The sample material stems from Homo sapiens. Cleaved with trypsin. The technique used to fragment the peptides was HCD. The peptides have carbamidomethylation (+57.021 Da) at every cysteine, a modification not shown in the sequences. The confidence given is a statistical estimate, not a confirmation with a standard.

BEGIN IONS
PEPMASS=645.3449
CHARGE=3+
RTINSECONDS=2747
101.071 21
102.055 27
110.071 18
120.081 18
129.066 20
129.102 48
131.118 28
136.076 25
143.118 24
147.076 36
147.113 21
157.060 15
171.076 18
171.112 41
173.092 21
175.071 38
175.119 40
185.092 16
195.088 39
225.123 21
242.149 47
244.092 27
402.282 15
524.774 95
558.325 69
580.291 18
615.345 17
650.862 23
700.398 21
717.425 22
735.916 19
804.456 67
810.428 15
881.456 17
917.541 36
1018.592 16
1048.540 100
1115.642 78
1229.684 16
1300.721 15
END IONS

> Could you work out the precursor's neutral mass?
The neutral mass is 1933.013 Da, from (m/z − 1.00728) × 3.

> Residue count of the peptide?
The peptide has 19 residues.

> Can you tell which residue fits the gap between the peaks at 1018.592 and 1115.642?
The spacing comes out at 97.050. That corresponds to proline (P), residue mass 97.053.

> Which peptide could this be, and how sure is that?
SSSTTAVANPTLSSLDVKR (0.99)

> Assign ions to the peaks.
175.12	y1
402.28	y3
717.43	y6
804.46	y7
917.54	y8
1018.59	y9
1115.64	y10
558.33	y10^2
1229.68	y11
615.35	y11^2
1300.72	y12
650.86	y12^2
700.40	y13^2
735.92	y14^2
175.07	b2
157.06	b2-H2O
244.09	b3-H2O
147.08	a2
143.12	int(AV-CO)
171.11	int(AV)
173.09	int(TA)
242.15	int(AVA)

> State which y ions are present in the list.
y1, y3, y6, y7, y8, y9, y10, y11, y12, y13 and y14.

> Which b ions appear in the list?
b2.